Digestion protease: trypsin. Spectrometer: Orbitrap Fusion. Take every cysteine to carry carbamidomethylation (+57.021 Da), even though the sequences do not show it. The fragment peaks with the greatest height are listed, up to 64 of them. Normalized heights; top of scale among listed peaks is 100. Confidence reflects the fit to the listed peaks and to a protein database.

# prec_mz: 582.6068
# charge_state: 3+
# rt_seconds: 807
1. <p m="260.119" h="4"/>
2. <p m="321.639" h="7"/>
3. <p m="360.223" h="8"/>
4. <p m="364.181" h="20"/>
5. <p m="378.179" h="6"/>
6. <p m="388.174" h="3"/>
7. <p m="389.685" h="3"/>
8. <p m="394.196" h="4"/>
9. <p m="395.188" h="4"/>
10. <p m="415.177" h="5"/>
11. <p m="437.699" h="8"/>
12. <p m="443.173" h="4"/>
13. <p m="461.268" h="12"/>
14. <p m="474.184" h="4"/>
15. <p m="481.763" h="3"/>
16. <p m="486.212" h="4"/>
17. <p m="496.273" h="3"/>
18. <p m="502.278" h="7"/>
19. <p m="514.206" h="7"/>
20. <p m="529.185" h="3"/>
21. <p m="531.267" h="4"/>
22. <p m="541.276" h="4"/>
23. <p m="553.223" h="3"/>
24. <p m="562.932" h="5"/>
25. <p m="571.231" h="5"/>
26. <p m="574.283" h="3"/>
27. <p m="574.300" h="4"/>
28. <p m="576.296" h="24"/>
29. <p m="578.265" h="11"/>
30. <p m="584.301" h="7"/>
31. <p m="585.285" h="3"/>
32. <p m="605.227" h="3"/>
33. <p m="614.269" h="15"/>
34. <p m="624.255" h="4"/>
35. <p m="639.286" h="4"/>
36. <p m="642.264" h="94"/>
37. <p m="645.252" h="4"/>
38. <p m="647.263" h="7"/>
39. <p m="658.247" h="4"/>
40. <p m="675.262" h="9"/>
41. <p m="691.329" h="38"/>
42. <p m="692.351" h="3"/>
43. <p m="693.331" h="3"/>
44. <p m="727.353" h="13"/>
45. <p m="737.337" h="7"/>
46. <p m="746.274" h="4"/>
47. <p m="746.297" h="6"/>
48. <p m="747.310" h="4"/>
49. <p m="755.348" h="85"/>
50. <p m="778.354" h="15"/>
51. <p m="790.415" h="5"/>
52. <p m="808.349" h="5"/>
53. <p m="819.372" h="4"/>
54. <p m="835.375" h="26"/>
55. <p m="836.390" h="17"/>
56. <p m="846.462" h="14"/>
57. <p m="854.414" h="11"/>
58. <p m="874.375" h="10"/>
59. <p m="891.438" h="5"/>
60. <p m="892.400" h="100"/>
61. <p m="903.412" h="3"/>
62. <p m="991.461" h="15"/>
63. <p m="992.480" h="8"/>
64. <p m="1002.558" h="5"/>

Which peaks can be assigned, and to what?
y_4 at 360.223; y_5 at 461.268; y_6 at 576.296; y_7 at 691.329; y_8 at 778.354; y_8²⁺ at 389.685; y_9 at 835.375; y_10 at 892.400; y_11 at 991.461; b_4 at 443.173; b_5 at 514.206; b_6 at 571.231; b_7 at 642.264; b_7²⁺ at 321.639; b_8 at 755.348; b_8²⁺ at 378.179; b_9 at 854.414; y_10-H2O²⁺ at 437.699; b_6-H2O at 553.223; b_7-CH4SO at 578.265; b_7-H2O at 624.255; b_8-H2O at 737.337; b_9-CH4SO at 790.415; a_4 at 415.177; a_5 at 486.212; a_7 at 614.269; a_8 at 727.353

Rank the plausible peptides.
1. TM[Oxidation]GHAGAIVGGSDDTAAAK (prob. 99%)

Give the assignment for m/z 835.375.
m/z 835.375: y_9, the last 9 residues (GSDDTAAAK), charge 1+.

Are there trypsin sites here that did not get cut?
Zero.

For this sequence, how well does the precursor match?
Theoretical m/z = 582.6089, thus error = -3.7 ppm.

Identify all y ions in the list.
y4, y5, y6, y7, y8, y9, y10 and y11.